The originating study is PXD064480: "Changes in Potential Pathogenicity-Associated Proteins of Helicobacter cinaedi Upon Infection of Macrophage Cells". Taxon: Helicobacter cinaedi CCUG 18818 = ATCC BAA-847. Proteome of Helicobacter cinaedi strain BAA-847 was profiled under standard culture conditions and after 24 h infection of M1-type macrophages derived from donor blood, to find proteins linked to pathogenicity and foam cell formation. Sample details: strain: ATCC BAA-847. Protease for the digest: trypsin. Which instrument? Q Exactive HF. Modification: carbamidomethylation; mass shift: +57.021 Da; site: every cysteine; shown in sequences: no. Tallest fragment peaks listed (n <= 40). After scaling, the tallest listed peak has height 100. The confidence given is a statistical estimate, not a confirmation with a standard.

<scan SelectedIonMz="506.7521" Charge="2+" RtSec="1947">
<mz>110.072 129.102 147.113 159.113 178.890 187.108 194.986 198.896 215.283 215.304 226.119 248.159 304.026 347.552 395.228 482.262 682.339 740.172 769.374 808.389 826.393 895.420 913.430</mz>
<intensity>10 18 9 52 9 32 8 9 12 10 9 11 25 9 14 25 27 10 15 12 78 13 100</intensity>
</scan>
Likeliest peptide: VSGSAESFTK
Probability correct: 99%
Other contenders: none close
Chemical formula: C43H69N11O17 | Theoretical neutral mass: 1011.4873 Da | Species: Helicobacter cinaedi | Observed mass: 1011.490 Da | Stretches of unproven order: A5-E6
Fragment assignments:
m/z 129.102: y1-H2O
m/z 147.113: y1
m/z 159.113: a2
m/z 187.108: b2
m/z 226.119: b3-H2O
m/z 248.159: y2
m/z 395.228: y3
m/z 482.262: y4
m/z 682.339: y6
m/z 769.374: y7
m/z 808.389: y8-H2O
m/z 826.393: y8
m/z 895.420: y9-H2O
m/z 913.430: y9